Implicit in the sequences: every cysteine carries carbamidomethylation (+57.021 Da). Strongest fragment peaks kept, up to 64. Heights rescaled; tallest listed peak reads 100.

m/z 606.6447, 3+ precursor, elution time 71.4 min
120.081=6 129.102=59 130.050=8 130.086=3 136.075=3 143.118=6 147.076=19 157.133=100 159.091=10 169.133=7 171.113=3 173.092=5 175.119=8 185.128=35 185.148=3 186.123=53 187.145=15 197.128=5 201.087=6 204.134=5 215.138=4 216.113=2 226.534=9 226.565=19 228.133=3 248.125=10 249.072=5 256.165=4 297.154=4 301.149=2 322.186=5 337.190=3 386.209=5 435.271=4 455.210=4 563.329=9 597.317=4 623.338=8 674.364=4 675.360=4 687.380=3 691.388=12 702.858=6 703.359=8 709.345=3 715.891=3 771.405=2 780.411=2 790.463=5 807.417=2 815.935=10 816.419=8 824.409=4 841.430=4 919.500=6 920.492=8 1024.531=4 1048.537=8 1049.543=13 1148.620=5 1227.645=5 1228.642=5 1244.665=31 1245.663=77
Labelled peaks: 204.134 is y2; 709.345 is y7; 702.858 is y13^2; 824.409 is y15^2; 171.113 is b2; 228.133 is b3; 129.102 is y1-H2O; 130.086 is y1-NH3; 186.123 is y2-H2O; 301.149 is y3-H2O; 143.118 is a2; 120.081 is immonium F; 159.091 is immonium W; 703.359 is y13^2 M+1
Leading candidate: VAGWPDDRIVFATADGK
ID confidence: probable, 90%
Competing matches: none close
Molecular formula: C82H124N22O25 | Calculated mass: 1816.9108 Da | Precursor error: +0.8 ppm | Share of listed intensity explained: 24% | Bond coverage: 5 of 16 | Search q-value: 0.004 | Protein match: Glycoside hydrolase family 13 (Ferpe_1722, H9UE35) | Measured neutral mass: 1816.912 Da
Apparently also in the isolation window: AIAEGKPVEEVQQLFR [z=3] - 175.119 is y1; 185.128 is b2; 256.165 is b3; 322.186 is y2; 435.271 is y3; 563.329 is y4; 691.388 is y5; 919.500 is y7; 1024.531 is b10; 1048.537 is y8; 1244.665 is y10

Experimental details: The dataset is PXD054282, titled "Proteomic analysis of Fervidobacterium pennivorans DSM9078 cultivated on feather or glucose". Sample source (organism): Fervidobacterium pennivorans DSM 9078. Experimental condition: strain: DSM 9078; genome: CP003260. Protein cleavage by trypsin. For these measurements the instrument was Orbitrap Exploris 480.